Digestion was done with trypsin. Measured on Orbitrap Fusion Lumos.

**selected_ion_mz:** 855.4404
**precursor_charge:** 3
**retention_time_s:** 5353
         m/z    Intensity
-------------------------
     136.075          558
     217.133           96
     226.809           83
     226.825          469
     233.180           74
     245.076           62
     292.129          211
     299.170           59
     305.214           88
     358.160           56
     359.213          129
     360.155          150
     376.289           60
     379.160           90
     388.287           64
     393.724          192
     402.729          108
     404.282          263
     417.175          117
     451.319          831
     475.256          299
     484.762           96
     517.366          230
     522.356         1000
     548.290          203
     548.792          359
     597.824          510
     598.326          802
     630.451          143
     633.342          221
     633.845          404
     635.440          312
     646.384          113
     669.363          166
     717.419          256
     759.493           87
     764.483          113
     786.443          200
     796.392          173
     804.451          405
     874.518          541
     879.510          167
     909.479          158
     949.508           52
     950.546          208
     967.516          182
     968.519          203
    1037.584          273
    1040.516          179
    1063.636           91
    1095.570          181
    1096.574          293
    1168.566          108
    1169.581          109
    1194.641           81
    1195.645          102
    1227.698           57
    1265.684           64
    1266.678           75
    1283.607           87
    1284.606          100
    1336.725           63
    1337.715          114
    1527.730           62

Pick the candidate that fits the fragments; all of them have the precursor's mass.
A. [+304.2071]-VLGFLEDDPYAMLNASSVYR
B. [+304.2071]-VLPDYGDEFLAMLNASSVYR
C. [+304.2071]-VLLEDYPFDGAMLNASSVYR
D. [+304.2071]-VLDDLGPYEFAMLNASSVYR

C, i.e. [+304.2071]-VLLEDYPFDGAMLNASSVYR.

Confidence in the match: 99%
Peak annotations: 796.392 [y7], 909.479 [y8], 1040.516 [y9], 1168.566 [y11], 1283.607 [y12], 1527.730 [y14], 404.282 [b1], 517.366 [b2], 630.451 [b3], 759.493 [b4], 874.518 [b5], 1037.584 [b6], 376.289 [a1], 299.170 [internal LNA], 358.160 [internal LED], 360.155 [internal PFD], 417.175 [internal PFDG], 136.075 [Y immonium], 305.214 [whole tag], 1284.606 [y12 isotope]
Probable co-eluting peptide: [+304.2071]-VQNASYQVAAYLADEIAK[+304.2071]/3 at m/z 854.81, with 451.319 [y1], 522.356 [y2], 635.440 [y3], 646.384 [b3], 717.419 [b4], 764.483 [y4], 804.451 [b5], 879.510 [y5], 950.546 [y6], 967.516 [b6], 1063.636 [y7], 1095.570 [b7], 1194.641 [b8], 1265.684 [b9], 1336.725 [b10]